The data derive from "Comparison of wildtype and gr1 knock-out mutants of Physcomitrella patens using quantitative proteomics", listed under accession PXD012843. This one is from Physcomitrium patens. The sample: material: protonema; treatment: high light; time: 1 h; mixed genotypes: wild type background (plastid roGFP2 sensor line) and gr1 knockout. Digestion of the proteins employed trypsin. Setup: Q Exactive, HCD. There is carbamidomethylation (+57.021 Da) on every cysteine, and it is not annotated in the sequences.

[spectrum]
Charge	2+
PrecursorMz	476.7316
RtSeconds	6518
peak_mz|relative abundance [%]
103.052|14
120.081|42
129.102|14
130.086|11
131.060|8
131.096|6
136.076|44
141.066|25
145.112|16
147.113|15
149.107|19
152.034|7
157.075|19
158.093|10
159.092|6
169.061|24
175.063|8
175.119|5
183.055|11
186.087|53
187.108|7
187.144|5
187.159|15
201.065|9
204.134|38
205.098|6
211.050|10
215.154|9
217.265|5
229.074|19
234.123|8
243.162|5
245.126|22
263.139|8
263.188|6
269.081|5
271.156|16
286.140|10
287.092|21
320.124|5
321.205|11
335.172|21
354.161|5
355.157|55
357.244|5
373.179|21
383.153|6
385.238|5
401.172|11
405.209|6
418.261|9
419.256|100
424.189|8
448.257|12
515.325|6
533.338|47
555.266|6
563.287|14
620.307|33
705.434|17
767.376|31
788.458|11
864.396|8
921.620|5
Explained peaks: y1 = 147.113, y2 = 204.134, y3 = 335.172, y4 = 448.257, y5 = 563.287, y6 = 620.307, y7 = 767.376, b2 = 186.087, y1-18 = 129.102, y1-17 = 130.086, y2-17 = 187.108, y8-17 = 864.396, b2-17 = 169.061, a2 = 158.093, int(GDL) = 286.140, int(FGD) = 320.124, imm(F) = 120.081
Top candidate: ANFGDLMGK, probability 99%
Modifications: none; Formula: C41H65N11O13S; Calculated monoisotopic mass: 951.4484 Da; Error: +0.3 ppm; Backbone bonds with an ion: 7 of 8; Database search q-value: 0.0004; Source protein: Uncharacterized protein (LOC112272658, A0A2K1IX92); Protein positions: 169-177; Species: Physcomitrium patens; Residues the ladder does not order: A1-N2